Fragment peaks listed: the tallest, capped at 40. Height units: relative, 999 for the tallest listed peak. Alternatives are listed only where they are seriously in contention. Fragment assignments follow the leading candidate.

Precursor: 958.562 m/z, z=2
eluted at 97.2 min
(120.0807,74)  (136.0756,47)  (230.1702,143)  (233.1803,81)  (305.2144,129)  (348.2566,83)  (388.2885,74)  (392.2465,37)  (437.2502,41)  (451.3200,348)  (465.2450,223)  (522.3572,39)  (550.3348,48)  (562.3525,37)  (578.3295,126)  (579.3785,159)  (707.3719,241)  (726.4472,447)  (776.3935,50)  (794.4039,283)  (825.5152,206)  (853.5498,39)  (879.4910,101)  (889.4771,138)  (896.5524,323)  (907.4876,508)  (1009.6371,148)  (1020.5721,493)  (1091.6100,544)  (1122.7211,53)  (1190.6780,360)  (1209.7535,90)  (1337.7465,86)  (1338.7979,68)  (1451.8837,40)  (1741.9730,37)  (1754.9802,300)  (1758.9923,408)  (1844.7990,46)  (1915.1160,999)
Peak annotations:
* 451.32 = y1
* 579.38 = y2
* 726.45 = y3
* 825.52 = y4
* 896.55 = y5
* 1009.64 = y6
* 1122.72 = y7
* 1209.75 = y8
* 1338.80 = y9
* 1451.88 = y10
* 465.25 = b1
* 578.33 = b2
* 707.37 = b3
* 794.40 = b4
* 907.49 = b5
* 1020.57 = b6
* 1091.61 = b7
* 1190.68 = b8
* 1337.75 = b9
* 562.35 = y2-NH3
* 776.39 = b4-H2O
* 889.48 = b5-H2O
* 437.25 = a1
* 550.33 = a2
* 879.49 = a5
* 120.08 = immonium F
* 305.21 = cleaved tag
Possible sequences: {"(tmtpro)-C(cam)IESLIAVFQK(tmtpro)": "99%"}
Modified residues: a TMTpro tag on the N-terminus, carbamidomethylation on C1 and a TMTpro tag on K11 | Calculated monoisotopic mass: 1915.1098 Da | Share of listed intensity explained: 70% | Cleavages seen: 10 of 10

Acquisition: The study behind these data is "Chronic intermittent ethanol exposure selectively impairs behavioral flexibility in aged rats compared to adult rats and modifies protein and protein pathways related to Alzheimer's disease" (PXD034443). In terms of species, the sample is from Rattus norvegicus. Conditions of this sample: material: hippocampus; time: aged (70 weeks old at start); tmt mix: ethanol gavage and water gavage rats; fraction: 22. Proteolytic enzyme: trypsin. The experiment used Q Exactive HF as its mass spectrometer.